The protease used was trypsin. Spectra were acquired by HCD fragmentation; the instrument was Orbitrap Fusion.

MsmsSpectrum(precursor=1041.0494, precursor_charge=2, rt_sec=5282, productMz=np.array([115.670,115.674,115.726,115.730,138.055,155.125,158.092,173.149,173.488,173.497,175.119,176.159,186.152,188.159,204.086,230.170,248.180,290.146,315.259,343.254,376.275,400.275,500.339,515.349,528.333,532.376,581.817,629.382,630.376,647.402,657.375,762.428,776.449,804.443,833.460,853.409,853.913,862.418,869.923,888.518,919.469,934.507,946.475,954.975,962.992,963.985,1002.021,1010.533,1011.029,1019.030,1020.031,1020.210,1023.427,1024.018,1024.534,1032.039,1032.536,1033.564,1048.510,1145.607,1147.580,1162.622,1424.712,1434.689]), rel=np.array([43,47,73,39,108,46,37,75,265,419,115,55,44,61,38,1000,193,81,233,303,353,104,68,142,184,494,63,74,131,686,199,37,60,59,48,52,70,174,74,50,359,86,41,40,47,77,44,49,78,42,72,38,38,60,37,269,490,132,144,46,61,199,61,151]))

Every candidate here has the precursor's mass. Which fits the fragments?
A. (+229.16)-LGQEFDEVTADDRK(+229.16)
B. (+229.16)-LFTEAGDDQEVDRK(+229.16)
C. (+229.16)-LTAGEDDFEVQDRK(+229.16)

(A)
For the b and y ions, the match counts are 20 for A, 7 for B and 8 for C.

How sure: 99%
Fragment ions: cleaved tag (230.170), a1 (315.259), b1 (343.254), y1 (376.275), b2 (400.275), a3 (500.339), y2-NH3 (515.349), b3 (528.333), y2 (532.376), y8++ (581.817), a4 (629.382), y3-NH3 (630.376), y3 (647.402), b4 (657.375), y4 (762.428), a5 (776.449), b5 (804.443), y5 (833.460), b13++ (853.409), b13++ M+1 (853.913), y13++ (869.923), b6 (919.469), y6 (934.507), p-H2O++ (1032.039), p-NH3++ (1032.536), b7 (1048.510), y8-NH3 (1145.607), b8 (1147.580), y8 (1162.622), y10 (1424.712), b11 (1434.689)